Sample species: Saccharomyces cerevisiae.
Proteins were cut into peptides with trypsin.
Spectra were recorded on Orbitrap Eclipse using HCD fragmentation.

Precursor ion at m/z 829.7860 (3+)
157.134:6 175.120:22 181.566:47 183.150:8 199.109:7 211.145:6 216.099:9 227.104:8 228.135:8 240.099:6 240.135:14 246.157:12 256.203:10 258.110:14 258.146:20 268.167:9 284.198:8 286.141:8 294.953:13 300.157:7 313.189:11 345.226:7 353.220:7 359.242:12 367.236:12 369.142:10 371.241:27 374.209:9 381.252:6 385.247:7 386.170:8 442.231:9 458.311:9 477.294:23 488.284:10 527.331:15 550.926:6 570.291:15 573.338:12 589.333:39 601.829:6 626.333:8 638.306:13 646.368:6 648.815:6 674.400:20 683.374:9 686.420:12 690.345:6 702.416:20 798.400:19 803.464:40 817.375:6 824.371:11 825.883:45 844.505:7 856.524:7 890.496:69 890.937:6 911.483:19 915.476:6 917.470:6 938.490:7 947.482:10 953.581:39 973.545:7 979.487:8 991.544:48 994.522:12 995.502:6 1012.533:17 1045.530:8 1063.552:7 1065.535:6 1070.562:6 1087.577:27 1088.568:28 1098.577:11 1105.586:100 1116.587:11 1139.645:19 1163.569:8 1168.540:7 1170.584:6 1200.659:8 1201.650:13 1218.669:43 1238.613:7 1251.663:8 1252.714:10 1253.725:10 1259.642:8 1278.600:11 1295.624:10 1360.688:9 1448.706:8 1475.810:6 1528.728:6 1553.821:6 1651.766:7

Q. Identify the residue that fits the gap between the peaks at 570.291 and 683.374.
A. Gap of 113.083 observed, consistent with residue mass 113.084 for leucine or isoleucine (L/I).

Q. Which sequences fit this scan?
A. LAQEQLDLTSK(+42.01)INTSTITEIAR, 99%

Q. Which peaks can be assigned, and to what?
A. a(2) at 157.134 | y(1) at 175.120 | internal NT at 216.099 | internal IN at 228.135 | internal QE-18 at 240.099 | internal SK(+42.01)-18 at 240.135 | y(2) at 246.157 | internal K(+42.01)I-28 at 256.203 | internal QE at 258.110 | internal SK(+42.01) at 258.146 | internal K(+42.01)I at 284.198 | b(3) at 313.189 | y(3) at 359.242 | internal QEQ at 386.170 | b(4) at 442.231 | y(4) at 488.284 | b(5) at 570.291 | y(5) at 589.333 | b(11)-18^2 at 626.333 | b(6) at 683.374 | y(6) at 702.416 | b(7) at 798.400 | y(7) at 803.464 | y(8) at 890.496 | b(8) at 911.483 | y(9) at 991.544 | b(9)-18 at 994.522 | b(9)-17 at 995.502 | b(9) at 1012.533 | y(10)-18 at 1087.577 | y(10)-17 at 1088.568 | y(10) at 1105.586 | y(11)-18 at 1200.659 | y(11)-17 at 1201.650 | y(11) at 1218.669 | b(11)-18 at 1251.663 | y(13) at 1475.810